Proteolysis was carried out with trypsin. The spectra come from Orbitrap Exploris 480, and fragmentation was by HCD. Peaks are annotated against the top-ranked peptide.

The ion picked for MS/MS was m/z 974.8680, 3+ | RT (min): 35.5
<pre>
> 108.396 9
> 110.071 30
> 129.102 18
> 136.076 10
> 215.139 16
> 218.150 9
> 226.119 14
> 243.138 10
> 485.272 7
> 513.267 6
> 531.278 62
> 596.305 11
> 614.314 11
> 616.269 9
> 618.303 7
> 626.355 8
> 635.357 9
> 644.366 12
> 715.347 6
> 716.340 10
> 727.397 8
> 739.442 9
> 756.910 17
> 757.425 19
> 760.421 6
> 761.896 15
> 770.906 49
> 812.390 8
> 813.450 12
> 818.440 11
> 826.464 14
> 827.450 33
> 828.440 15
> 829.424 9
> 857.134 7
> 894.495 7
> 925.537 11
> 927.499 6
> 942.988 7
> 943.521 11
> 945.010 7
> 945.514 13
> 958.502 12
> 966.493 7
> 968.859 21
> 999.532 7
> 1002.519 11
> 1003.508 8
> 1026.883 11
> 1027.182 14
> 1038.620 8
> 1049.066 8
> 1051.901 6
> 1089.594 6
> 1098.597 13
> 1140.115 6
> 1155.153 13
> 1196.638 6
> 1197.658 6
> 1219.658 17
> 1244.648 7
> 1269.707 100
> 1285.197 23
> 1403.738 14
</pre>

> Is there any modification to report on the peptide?
Nope.

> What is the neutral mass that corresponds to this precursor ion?
Computed: 2921.582 Da. Method: (m/z − 1.00728) × 3.

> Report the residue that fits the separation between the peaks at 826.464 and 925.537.
The step is 99.073; valine (V) has residue mass 99.068 and matches it.

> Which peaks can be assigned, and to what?
110.07,imm. H
129.10,y1-H2O+
136.08,imm. Y
215.14,a2+
218.15,y2+
485.27,b4+
513.27,y5-H2O+
531.28,y5+
596.31,b5-H2O+
614.31,b5+
626.36,y6-H2O+
635.36,y12++
644.37,y6+
727.40,b6+
739.44,y7-H2O+
760.42,y14++
761.90,b13-H2O++
770.91,b13++
818.44,b14-H2O++
826.46,b7+
827.45,b14++
925.54,b8+
942.99,y17++
968.86,parent-H2O+++
999.53,y18++
1038.62,b9+
1049.07,y19++
1089.59,y20-H2O++
1098.60,y20++
1140.12,b20++
1155.15,y21++
1219.66,y22++
1269.71,y12+
1403.74,b12+

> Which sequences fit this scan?
1) ELNKELVVISYDHIPTQSVLLPSEAK [0.99]

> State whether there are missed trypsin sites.
The enzyme failed to cut after K4, giving a count of 1.

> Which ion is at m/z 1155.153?
The ion at m/z 1155.153 is y21++, corresponding to the last 21 residues (LVVISYDHIPTQSVLLPSEAK), charge 2+.

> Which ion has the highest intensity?
m/z 1269.707 is labelled y12+, which refers to the last 12 residues (PTQSVLLPSEAK), charge 1+.